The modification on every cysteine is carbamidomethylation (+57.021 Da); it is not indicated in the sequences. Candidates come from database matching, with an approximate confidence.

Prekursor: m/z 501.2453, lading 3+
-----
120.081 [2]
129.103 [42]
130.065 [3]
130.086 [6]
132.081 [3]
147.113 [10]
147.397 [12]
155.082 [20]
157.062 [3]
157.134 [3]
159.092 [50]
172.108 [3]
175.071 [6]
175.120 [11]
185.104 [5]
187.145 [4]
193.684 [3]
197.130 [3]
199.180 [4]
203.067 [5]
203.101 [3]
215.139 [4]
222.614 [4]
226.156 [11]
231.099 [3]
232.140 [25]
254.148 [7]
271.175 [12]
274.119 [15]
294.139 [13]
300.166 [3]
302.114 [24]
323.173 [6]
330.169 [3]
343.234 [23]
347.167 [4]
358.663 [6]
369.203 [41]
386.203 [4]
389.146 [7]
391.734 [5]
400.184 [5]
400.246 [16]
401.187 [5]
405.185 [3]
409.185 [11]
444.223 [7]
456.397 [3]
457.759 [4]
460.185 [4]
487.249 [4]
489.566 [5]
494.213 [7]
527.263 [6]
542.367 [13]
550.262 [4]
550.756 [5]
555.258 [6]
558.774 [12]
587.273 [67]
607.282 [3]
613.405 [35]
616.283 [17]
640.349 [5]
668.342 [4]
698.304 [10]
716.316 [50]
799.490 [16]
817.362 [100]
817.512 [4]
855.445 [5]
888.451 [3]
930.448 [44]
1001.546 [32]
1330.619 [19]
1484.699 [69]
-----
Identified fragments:
- 175.120: y1
- 232.140: y2
- 369.203: y3
- 185.104: y3 2+
- 587.273: y5
- 294.139: y5 2+
- 716.316: y6
- 358.663: y6 2+
- 817.362: y7
- 409.185: y7 2+
- 930.448: y8
- 558.774: y9 2+
- 616.283: y10 2+
- 1330.619: y11
- 172.108: b1
- 271.175: b2
- 386.203: b3
- 698.304: y6-H2O
- 400.184: y7-H2O 2+
- 550.262: y9-NH3 2+
- 607.282: y10-H2O 2+
- 254.148: b2-NH3
- 555.258: b4-NH3
- 668.342: b5-NH3
- 187.145: int. LT-CO
- 197.130: int. LT-H2O
- 203.101: int. TE-CO
- 215.139: int. LT
- 231.099: int. TE
- 274.119: int. DW-CO
- 302.114: int. DW
- 159.092: Imm-W
Likeliest peptide: [+43.0058]-KVDWLTESMHGR (90%)
Error: -0.2 ppm
Share of listed intensity explained: 57%
Bonds covered: 10 of 11
Precursor neutral mass: 1500.714 Da
Order taken from the database: S8-M9

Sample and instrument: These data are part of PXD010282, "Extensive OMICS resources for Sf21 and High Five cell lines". Organisms in this study: Spodoptera frugiperda and Trichoplusia ni. The sample: strain: High Five; material: cells; extract: tryptic peptides, high pH reversed-phase prefractionated; method: MaxQuant Andromeda peak list, HCD FTMS. The enzyme used for digestion was trypsin. Fragment m/z values are singly charged equivalents where a charge could be assigned, and as recorded otherwise.